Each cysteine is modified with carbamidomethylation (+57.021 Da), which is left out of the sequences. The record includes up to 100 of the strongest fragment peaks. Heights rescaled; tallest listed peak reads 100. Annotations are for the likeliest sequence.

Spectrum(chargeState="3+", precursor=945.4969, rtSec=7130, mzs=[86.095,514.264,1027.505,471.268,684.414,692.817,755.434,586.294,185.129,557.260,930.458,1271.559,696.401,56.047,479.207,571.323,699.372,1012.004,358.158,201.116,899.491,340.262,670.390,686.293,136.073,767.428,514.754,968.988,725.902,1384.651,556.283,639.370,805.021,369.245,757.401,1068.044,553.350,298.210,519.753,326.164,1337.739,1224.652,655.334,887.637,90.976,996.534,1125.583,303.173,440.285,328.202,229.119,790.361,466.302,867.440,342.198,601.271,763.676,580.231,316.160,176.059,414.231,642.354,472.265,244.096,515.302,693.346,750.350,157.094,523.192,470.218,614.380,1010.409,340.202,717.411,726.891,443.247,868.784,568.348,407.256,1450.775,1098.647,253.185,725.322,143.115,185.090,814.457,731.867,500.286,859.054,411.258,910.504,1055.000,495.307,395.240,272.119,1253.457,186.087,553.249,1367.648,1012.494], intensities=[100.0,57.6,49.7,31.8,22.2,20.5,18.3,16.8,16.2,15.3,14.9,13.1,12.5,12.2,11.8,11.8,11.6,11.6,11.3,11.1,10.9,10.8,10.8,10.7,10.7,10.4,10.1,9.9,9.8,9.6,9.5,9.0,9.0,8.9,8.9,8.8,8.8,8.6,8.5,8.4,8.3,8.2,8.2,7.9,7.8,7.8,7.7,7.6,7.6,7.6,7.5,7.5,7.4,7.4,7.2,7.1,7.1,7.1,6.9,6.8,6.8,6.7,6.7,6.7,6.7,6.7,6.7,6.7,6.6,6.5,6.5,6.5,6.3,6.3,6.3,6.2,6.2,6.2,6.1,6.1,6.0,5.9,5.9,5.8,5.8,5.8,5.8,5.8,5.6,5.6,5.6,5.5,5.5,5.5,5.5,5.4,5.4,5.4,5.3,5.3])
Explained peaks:
  303.173 y(3)
  471.268 y(5)
  586.294 y(6)
  699.372 y(7)
  930.458 y(10)
  1027.505 y(11)
  514.264 y(11)(2+)
  1271.559 y(13)
  1384.651 y(14)
  1012.004 y(20)(2+)
  185.129 b(2)
  298.210 b(3)
  369.245 b(4)
  500.286 b(5)
  571.323 b(6)
  684.414 b(7)
  755.434 b(8)
  899.491 b(10)
  996.534 b(11)
  1224.652 b(13)
  1337.739 b(14)
  1367.648 y(14)-NH3
  185.090 internal-SP
  229.119 internal-DL
  272.119 internal-PSS
  342.198 internal-DLL
  358.158 internal-LDE
  86.095 imm L/I
Interpretation: LALAMALAGSPDLLILDEPSSGLDPAGAR
Reliability: very strong, 99%
Modified residues: none
Molecular formula: C124H208N32O41S
Mass error: -7.3 ppm
Source protein: ABC transporter ATP-binding protein (ccmA, I3R8X5)
Residues: 154-182
Species: Haloferax mediterranei
Measured neutral mass: 2833.469 Da
Residues whose order the peaks leave open: L1-A2, D12-L13, D17-E18, S20-G22, P25-A26, G27-R29

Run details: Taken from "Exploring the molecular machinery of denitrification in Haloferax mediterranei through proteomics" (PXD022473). In terms of species, the sample is from Haloferax mediterranei ATCC 33500. Sample details: strain: R-4 (ATCC 33500); material: membrane fraction (detergent micelles); genotype: wild type; treatment: anaerobic with 50 mM nitrate (denitrifying); time: 6 days anaerobic incubation; medium: 20% salt water with 0.5% yeast extract; extract: Triton X-100 solubilised membrane proteins; method: reversed-phase peptide LC, positive ESI QTOF, Auto MS/MS. Enzyme: trypsin. Tandem mass spectra were obtained by CID.